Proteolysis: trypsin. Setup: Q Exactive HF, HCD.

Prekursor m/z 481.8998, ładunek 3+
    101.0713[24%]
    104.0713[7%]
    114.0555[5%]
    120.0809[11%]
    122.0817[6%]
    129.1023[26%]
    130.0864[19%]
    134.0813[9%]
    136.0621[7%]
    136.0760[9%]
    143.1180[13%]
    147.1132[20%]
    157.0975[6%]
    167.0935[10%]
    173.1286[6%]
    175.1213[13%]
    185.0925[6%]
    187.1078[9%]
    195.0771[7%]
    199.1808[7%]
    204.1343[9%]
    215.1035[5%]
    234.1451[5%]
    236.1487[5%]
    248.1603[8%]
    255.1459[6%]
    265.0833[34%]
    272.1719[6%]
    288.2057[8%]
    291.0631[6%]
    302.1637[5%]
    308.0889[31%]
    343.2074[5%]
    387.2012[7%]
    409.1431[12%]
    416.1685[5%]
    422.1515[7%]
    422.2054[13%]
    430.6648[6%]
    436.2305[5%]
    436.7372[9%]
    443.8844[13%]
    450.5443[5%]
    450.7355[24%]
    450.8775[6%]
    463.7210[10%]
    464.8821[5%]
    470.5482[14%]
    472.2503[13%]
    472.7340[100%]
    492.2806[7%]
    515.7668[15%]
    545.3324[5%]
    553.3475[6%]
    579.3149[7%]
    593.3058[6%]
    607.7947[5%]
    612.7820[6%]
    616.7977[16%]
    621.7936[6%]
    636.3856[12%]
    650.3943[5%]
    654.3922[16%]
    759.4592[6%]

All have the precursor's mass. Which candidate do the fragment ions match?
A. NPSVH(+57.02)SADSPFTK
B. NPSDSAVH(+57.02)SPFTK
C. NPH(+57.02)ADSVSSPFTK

B

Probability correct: 0.90
Peak assignments: immonium F 120.0809, y1-18 129.1023, y1-17 130.0864, y1 147.1132, b2-17 195.0771, y2 248.1603, y6^2 387.2012, y7^2 436.7372, y12^3 443.8844, y8^2 472.2503, y4 492.2806, y9^2 515.7668, y5 579.3149, y11-18^2 607.7947, y11^2 616.7977